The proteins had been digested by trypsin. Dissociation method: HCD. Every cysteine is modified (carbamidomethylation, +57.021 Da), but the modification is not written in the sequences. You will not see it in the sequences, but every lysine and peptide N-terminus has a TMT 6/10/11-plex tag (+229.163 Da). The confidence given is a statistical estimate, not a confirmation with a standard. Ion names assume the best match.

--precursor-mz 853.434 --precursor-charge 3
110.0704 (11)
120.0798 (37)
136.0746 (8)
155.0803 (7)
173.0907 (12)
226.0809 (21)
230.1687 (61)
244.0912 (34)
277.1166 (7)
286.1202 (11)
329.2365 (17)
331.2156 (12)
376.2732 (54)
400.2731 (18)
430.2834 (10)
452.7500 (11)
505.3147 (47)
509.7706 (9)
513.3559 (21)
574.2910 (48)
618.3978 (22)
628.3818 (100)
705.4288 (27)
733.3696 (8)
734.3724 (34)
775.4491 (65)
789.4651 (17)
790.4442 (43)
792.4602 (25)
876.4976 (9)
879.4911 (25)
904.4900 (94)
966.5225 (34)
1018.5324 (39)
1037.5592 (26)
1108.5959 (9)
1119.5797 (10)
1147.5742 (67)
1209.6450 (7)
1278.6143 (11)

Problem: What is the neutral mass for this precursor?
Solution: Neutral mass = 3 × (m/z − 1.00728) = 2557.280 Da.

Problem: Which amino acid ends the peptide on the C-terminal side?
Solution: Lysine (K).

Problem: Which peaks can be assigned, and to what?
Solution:
- y(1) +K, 376.2732
- y(2) +E, 505.3147
- y(3) +L, 618.3978
- y(4) +S, 705.4288
- y(5) +S, 792.4602
- y(6) +S, 879.4911
- y(7) +S, 966.5225
- y(8) +A, 1037.5592
- y(9) +A, 1108.5959
- y(10) +T, 1209.6450
- b(1) +V, 329.2365
- b(2) +A, 400.2731
- b(3) +L, 513.3559
- b(4) +D, 628.3818
- b(5) +F, 775.4491
- b(6) +E, 904.4900
- b(7) +N, 1018.5324
- b(8) +E, 1147.5742
- b(9) +M, 1278.6143
- a(6), 876.4976
- a(8), 1119.5797
- int(AT-H2O), 155.0803
- int(AT), 173.0907
- int(EN-H2O), 226.0809
- int(EN), 244.0912
- int(FE), 277.1166
- imm F, 120.0798
- intact tag, 230.1687

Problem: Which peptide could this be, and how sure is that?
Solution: {"VALDFENEMATAASSSSLEK": 0.99}